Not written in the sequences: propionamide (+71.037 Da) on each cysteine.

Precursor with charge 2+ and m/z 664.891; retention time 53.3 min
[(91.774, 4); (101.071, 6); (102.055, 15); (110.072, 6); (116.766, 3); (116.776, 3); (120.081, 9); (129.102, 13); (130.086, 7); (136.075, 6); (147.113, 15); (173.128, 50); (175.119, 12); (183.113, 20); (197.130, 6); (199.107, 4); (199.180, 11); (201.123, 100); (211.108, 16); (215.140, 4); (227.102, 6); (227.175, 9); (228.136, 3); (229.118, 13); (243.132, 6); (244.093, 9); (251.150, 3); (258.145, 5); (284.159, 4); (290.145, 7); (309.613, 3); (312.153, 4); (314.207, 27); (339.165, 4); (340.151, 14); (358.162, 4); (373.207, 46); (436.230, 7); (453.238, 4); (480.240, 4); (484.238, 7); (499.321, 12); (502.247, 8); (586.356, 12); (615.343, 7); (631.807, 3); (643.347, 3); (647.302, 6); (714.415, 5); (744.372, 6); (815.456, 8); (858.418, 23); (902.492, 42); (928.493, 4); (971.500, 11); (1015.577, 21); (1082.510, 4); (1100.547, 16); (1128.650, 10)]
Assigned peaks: [(147.113, "y_1 +K"), (499.321, "y_5"), (586.356, "y_6 +S"), (714.415, "y_7 +Q"), (815.456, "y_8 +T"), (902.492, "y_9 +S"), (1015.577, "y_10 +L"), (201.123, "b_2 +TV"), (314.207, "b_3 +I"), (129.102, "y_1-H2O"), (130.086, "y_1-NH3"), (183.113, "b_2-H2O"), (173.128, "a_2"), (199.180, "internal IL-CO"), (227.175, "internal IL"), (101.071, "imm(Q)")]
Best candidate: TVILSTQSPAALK [high]
Mods: none
Formula: C59H105N15O19
Explained intensity: 51%
Protein: Rho guanine nucleotide exchange factor 16 (ARHGEF16, A0AAF6DLE6)
Position in protein: 69-81
Taxon: Bos taurus
Measured neutral mass: 1327.767 Da
Order taken from the database: T1-V2, P9-L12
Another precursor seems to contribute: EVELNELEPEK (2+), giving b_2 229.118, b_3 358.162, y_3 373.207, y_4 502.247, y_6 744.372, y_7 858.418, y_8 971.500, y_9 1100.547

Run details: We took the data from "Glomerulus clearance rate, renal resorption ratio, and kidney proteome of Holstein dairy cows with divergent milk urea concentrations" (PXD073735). organism=Bos taurus. Digestion of the proteins employed trypsin. Instrument used: Q Exactive HF.